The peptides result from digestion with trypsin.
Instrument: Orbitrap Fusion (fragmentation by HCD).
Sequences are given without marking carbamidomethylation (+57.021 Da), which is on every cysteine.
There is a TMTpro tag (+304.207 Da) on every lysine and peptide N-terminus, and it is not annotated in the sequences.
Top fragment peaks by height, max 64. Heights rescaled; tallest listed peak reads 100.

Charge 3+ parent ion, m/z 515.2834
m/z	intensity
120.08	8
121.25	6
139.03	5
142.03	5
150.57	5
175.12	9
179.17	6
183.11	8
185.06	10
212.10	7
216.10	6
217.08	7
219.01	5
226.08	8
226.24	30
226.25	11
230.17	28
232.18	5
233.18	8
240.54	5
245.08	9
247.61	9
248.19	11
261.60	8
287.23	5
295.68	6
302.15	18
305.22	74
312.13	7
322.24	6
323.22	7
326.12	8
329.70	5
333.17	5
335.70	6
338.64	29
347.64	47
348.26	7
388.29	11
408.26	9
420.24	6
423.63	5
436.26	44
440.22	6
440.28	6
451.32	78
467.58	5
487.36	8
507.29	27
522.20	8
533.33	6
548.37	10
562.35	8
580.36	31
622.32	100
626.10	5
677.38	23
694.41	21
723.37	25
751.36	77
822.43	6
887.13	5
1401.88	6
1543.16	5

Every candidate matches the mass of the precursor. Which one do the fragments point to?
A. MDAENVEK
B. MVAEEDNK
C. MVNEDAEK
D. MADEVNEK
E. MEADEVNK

Choice D (MADEVNEK).

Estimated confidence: 0.99
Labelled peaks:
622.32 b3
451.32 y1
751.36 b4
305.22 cleaved tag
436.26 b1
580.36 y2
507.29 b2
723.37 a4
677.38 y3-17
694.41 y3
245.08 internal DE
408.26 a1
562.35 y2-18
217.08 internal DE-28